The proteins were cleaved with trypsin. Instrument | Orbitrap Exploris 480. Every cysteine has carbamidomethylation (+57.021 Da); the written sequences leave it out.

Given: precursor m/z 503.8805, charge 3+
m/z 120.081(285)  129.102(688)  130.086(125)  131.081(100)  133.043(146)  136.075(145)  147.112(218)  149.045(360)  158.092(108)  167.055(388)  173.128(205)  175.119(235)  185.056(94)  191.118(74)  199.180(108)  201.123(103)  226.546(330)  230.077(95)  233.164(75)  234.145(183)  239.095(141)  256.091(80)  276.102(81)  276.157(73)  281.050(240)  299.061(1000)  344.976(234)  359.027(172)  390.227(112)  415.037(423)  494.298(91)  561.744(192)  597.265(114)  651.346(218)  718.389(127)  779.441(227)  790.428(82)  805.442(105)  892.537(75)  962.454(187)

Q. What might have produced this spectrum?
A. GGDSACDESHFLSK [secure]

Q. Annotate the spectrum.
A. {"Imm-F": 120.08, "y1-H2O": 129.10, "y1-NH3": 130.09, "Imm-C(cam)": 133.04, "y1": 147.11, "b3": 230.08, "y2": 234.15, "y4": 494.30, "y9++": 561.74, "y10++": 597.27, "y6": 718.39, "y8": 962.45}

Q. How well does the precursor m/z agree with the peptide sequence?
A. From the calculated m/z, 503.8807, an error of -0.3 ppm follows.

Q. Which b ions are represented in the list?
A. b3.

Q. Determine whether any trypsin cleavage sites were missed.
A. No.